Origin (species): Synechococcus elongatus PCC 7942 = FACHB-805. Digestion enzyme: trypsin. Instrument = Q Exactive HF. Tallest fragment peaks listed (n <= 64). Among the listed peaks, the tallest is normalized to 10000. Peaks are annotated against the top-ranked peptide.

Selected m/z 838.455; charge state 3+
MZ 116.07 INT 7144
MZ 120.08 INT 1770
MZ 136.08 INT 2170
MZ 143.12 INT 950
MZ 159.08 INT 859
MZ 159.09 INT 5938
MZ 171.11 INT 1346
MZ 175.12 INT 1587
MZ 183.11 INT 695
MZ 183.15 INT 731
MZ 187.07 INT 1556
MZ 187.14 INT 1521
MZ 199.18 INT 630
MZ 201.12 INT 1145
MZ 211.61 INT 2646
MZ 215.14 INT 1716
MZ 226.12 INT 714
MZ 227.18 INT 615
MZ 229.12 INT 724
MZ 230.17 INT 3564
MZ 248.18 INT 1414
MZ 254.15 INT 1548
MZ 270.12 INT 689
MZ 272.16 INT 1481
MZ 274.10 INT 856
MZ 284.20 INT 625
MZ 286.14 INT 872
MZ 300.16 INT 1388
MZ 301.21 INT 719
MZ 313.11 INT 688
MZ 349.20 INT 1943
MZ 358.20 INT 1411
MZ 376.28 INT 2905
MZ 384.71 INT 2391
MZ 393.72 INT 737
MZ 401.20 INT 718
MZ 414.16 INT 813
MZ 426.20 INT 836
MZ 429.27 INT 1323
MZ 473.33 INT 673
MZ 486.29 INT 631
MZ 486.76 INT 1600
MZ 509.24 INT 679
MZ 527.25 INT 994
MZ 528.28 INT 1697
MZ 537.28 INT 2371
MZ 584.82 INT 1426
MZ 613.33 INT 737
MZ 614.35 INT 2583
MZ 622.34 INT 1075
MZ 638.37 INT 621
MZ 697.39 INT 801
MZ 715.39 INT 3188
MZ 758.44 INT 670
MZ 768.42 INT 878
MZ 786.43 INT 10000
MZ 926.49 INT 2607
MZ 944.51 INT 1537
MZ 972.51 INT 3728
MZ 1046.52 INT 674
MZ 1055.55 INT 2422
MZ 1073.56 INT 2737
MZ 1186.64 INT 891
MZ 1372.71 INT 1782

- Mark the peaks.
  y(1) +P	116.07
b(1) +(tmt)-A	301.21
b(2) +Q	429.27
b(3) +G	486.29
b(4) +Q	614.35
b(5) +T	715.39
b(6) +A	786.43
b(7) +W	972.51
b(8) +T	1073.56
b(9) +L	1186.64
b(11) +GE	1372.71
b(5)-H2O	697.39
b(6)-H2O	768.42
b(8)-H2O	1055.55
a(6)	758.44
int LG-CO	143.12
int TG	159.08
int LG	171.11
int VT-H2O	183.11
int GE	187.07
int TL-CO	187.14
int LI-CO	199.18
int VT	201.12
int TL	215.14
int LI	227.18
int EV	229.12
int TLG-H2O	254.15
int TLG	272.16
int TGD	274.10
int LIG	284.20
int GEV	286.14
int LGE	300.16
int TLGE	401.20
imm W	159.09
intact tag	230.17

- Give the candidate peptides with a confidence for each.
    (tmt)-AQGQTAWTLGEVVTGDGTLIGLP (very strong)

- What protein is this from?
  Phosphoribosylformylglycinamidine cyclo-ligase (purM, Q31PY7), residues 319 to 341.

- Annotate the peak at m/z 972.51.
  m/z 972.51 represents b(7), namely the first 7 residues (AQGQTAW), charge 1+.